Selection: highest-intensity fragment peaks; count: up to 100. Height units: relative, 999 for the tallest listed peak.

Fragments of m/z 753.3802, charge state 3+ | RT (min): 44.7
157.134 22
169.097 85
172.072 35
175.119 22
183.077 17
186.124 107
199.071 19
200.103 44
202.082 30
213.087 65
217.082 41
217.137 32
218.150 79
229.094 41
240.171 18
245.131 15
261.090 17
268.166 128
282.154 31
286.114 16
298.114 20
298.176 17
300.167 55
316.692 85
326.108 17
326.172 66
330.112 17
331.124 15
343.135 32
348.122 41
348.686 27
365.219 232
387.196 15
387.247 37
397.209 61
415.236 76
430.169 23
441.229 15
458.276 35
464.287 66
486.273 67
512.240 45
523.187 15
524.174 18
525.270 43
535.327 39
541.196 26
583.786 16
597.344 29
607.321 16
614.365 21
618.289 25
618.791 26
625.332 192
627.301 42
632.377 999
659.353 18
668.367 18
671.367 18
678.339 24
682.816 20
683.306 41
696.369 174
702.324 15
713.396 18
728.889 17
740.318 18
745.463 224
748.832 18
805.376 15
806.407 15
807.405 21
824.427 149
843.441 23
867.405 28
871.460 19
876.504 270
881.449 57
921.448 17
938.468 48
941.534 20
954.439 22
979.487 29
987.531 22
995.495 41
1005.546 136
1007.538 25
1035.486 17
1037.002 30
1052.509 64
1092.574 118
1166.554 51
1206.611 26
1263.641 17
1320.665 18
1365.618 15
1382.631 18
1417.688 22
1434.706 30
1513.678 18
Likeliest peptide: GGGKPDIAQGGGGNSEMIPAVFAK
Estimated probability: 0.99
Also possible: none
Modifications: none | Molecular formula: C97H156N28O32S | Monoisotopic mass: 2257.1161 Da | Precursor error: +1.2 ppm | Matched intensity: 87% | Source protein: Alanine--tRNA ligase (alaS, Q0RF65) | Position in protein: 847-870 | Taxon: Frankia alni | Measured neutral mass: 2257.119 Da
Marked peaks: 218.150 -> y2 +AK, 365.219 -> y3 +F, 464.287 -> y4 +V, 535.327 -> y5 +A, 268.166 -> y5 2+, 632.377 -> y6 +P, 316.692 -> y6 2+, 745.463 -> y7 +I, 876.504 -> y8 +M, 1005.546 -> y9 +E, 1092.574 -> y10 +S, 1206.611 -> y11 +N, 1263.641 -> y12 +G, 1320.665 -> y13 +G, 1434.706 -> y15 +GG, 172.072 -> b3 +GGG, 300.167 -> b4 +K, 512.240 -> b6 +PD, 625.332 -> b7 +I, 696.369 -> b8 +A, 348.686 -> b8 2+, 824.427 -> b9 +Q, 881.449 -> b10 +G, 441.229 -> b10 2+, 938.468 -> b11 +G, 995.495 -> b12 +G, 1052.509 -> b13 +G, 1166.554 -> b14 +N, 583.786 -> b14 2+, 627.301 -> b15 2+ +S, 1382.631 -> b16 +E, 1513.678 -> b17 +M, 987.531 -> y9-H2O, 1417.688 -> y15-NH3, 282.154 -> b4-H2O, 607.321 -> b7-H2O, 806.407 -> b9-H2O, 807.405 -> b9-NH3, 921.448 -> b11-NH3, 1035.486 -> b13-NH3, 618.289 -> b15-H2O 2+, 618.791 -> b15-NH3 2+, 1365.618 -> b16-NH3, 682.816 -> b16-H2O 2+, 683.306 -> b16-NH3 2+, 748.832 -> b17-NH3 2+, 805.376 -> b18-NH3 2+, 169.097 -> int PA, 186.124 -> int GK, 199.071 -> int SE-H2O, 200.103 -> int AQ, 202.082 -> int NS, 213.087 -> int PD, 217.082 -> int SE, 217.137 -> int MI-CO, 229.094 -> int GGN, 245.131 -> int MI, 261.090 -> int EM, 286.114 -> int GGGN, 326.172 -> int PDI, 330.112 -> int SEM-H2O, 331.124 -> int NSE, 348.122 -> int SEM, 397.209 -> int PDIA, 415.236 -> int PAVF, 486.273 -> int PAVFA, 525.270 -> int PDIAQ

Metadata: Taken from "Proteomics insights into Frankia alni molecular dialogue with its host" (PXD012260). Sample species: Frankia alni ACN14a. The sample: strain: ACN14a. Peptides were produced with trypsin as the protease. MS instrument: Q Exactive.